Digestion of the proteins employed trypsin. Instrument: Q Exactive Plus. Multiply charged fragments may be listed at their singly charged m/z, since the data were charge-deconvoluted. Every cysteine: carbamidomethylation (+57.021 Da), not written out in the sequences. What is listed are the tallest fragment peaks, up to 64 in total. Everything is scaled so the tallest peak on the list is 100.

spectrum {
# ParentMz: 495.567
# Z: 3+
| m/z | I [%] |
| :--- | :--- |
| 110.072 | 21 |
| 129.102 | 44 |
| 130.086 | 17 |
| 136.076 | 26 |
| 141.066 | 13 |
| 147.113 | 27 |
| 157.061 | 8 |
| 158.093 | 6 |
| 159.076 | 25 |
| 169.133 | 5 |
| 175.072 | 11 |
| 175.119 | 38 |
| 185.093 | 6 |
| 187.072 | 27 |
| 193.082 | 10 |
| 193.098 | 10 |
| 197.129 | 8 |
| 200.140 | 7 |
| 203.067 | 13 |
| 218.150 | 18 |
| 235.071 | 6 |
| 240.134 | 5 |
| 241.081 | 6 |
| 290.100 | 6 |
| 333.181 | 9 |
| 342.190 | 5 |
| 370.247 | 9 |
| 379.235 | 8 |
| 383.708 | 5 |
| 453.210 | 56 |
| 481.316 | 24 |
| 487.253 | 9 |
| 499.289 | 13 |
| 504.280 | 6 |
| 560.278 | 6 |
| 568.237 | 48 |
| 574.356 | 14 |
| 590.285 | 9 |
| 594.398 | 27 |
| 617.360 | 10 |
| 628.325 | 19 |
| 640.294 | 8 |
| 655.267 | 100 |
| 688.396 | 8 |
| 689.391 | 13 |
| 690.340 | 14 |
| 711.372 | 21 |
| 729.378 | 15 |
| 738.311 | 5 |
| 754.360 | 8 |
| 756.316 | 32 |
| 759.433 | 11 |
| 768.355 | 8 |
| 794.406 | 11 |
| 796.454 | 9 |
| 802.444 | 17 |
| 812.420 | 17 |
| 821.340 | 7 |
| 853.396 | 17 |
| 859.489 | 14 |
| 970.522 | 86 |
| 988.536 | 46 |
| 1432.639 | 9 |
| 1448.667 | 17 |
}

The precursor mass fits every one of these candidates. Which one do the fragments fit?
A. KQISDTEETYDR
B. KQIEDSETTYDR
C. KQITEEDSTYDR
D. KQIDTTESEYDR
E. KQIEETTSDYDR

The answer is E, KQIEETTSDYDR. How many b and y ions does each candidate match? 3 for A, 4 for B, 5 for C, 3 for D and 9 for E.

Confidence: 99%
Peak assignments:
y1: 175.119
y3: 453.210
y4: 568.237
y5: 655.267
y6: 756.316
b3: 370.247
b4: 499.289
b5: 628.325
b6: 729.378
y1-NH3: 158.093
y6-H2O: 738.311
b2-NH3: 240.134
b6-H2O: 711.372
b7-H2O: 812.420
imm(Y): 136.076